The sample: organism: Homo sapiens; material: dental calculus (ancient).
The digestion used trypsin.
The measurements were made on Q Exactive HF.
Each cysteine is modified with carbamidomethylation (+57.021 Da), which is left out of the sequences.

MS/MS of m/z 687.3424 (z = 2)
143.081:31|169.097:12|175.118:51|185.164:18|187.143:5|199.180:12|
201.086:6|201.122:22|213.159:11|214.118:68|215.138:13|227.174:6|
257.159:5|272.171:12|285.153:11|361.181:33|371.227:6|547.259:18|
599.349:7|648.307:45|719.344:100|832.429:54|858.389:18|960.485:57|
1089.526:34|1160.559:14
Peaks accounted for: 719.34 y6 | 214.12 b3 | 960.49 y8 | 832.43 y7 | 175.12 y1 | 648.31 y5 | 1089.53 y9 | 361.18 y3 | 143.08 b2 | 547.26 y4 | 1160.56 y10 | 285.15 b4 | 201.09 int(AE) | 257.16 a4
Candidate: AAAAEQLATWGER [near certain]
Chemical formula: C59H92N18O20
Precursor error: -2.4 ppm
Share of listed intensity explained: 79%
Backbone bonds with an ion: 10 of 12
Stretches of unproven order: G11-E12